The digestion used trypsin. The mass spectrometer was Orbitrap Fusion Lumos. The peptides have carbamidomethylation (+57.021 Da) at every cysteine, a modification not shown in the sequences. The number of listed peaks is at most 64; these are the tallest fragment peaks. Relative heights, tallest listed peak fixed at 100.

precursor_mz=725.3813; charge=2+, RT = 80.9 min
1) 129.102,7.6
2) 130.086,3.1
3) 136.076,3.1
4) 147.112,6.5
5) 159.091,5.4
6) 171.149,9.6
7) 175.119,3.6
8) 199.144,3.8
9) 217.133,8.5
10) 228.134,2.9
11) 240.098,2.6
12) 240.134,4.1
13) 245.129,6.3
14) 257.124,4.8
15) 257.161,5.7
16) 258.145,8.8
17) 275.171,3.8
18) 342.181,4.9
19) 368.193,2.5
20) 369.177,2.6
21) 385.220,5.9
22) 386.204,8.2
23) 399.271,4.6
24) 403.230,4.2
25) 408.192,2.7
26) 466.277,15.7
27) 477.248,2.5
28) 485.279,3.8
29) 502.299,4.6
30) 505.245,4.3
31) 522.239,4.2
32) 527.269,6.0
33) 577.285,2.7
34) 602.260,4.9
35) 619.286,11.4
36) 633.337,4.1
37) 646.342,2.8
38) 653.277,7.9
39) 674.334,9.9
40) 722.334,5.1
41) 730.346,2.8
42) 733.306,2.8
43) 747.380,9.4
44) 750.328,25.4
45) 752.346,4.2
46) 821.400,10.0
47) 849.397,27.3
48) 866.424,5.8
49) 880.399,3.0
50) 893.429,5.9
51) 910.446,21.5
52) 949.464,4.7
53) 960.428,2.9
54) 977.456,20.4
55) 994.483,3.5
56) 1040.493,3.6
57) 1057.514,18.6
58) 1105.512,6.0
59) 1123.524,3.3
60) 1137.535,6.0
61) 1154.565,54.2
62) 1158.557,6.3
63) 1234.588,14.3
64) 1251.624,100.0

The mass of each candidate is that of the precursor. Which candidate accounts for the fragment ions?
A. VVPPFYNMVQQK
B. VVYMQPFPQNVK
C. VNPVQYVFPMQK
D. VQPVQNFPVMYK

A, that is, VVPPFYNMVQQK.

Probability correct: 99%
Peak annotations:
* 147.11 = y1
* 275.17 = y2
* 403.23 = y3
* 502.30 = y4
* 633.34 = y5
* 747.38 = y6
* 910.45 = y7
* 1057.51 = y8
* 1154.57 = y9
* 1251.62 = y10
* 199.14 = b2
* 129.10 = y1-H2O
* 130.09 = y1-NH3
* 257.16 = y2-H2O
* 258.15 = y2-NH3
* 385.22 = y3-H2O
* 386.20 = y3-NH3
* 1040.49 = y8-NH3
* 1137.54 = y9-NH3
* 1234.59 = y10-NH3
* 1158.56 = b10-NH3
* 171.15 = a2
* 217.13 = internal PF-CO
* 228.13 = internal VQ
* 245.13 = internal PF
* 257.12 = internal QQ
* 342.18 = internal PPF
* 408.19 = internal PFY
* 505.25 = internal PPFY
* 522.24 = internal PFYN
* 619.29 = internal PPFYN
* 653.28 = internal PFYNM
* 750.33 = internal PPFYNM
* 752.35 = internal PFYNMV
* 136.08 = imm(Y)